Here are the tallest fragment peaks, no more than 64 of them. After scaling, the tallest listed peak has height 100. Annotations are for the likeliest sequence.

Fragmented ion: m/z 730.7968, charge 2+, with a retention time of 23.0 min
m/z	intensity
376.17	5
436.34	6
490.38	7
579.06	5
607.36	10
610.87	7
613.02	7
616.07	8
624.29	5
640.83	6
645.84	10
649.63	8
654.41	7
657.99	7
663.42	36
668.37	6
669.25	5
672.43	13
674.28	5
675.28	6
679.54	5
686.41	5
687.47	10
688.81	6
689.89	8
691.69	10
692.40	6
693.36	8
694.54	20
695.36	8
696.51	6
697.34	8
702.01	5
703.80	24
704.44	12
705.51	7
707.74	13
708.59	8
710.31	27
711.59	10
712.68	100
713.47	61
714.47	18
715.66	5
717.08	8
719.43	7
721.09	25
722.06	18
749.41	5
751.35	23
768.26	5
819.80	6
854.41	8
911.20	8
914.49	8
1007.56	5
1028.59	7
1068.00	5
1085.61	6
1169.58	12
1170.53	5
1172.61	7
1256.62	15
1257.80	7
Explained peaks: 436.34 [y5] | 607.36 [y8 +GGG] | 694.54 [y9 +S] | 751.35 [y10 +G] | 914.49 [y11 +Y] | 1028.59 [y13 +GG] | 1085.61 [y14 +G] | 1172.61 [y15 +S] | 376.17 [b5] | 490.38 [b7 +GG] | 710.31 [b9 +GY] | 854.41 [b11 +GS] | 1169.58 [b16] | 1256.62 [b17 +S] | 692.40 [b9-18] | 749.41 [b10-18] | 1007.56 [b14-18] | 695.36 [y9 13C] | 1170.53 [b16 13C] | 1257.80 [b17 13C]
Suggested sequence: GGSSSGGGYGSGGGGSSSV
Certainty: near certain, 99%
Other contenders: none in contention
Formula: C55H85N19O28
Mass error: -1.4 ppm
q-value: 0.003
Protein: Keratin, type II cytoskeletal 2 epidermal (KRT2, P35908)
Measured neutral mass: 1459.579 Da
Termini: one end was not made by the enzyme
Stretches of unproven order: G1-S4, G15-S16, S18-V19

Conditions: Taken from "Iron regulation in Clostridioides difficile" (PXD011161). This sample is of Clostridioides difficile 050-P50-2011 origin. Cells lysed by sonication in urea/thiourea/CHAPS buffer, acetone precipitation, SDS-PAGE with lanes cut into 10 slices, in-gel trypsin digestion; nanoLC (self-packed C18, 80 min acetic acid/acetonitrile gradient) on an Orbitrap Elite. The sample: material: cells (cytoplasmic proteome); genotype: wild type; treatment: high iron; dose: 15 µM iron; time: exponential growth phase; medium: Clostridium difficile minimal medium (CDMM). Protease for the digest: trypsin. The instrument in this experiment was LTQ Orbitrap Elite; ions were fragmented by CID. Fragments were measured at unit resolution, so match them within 0.5 m/z.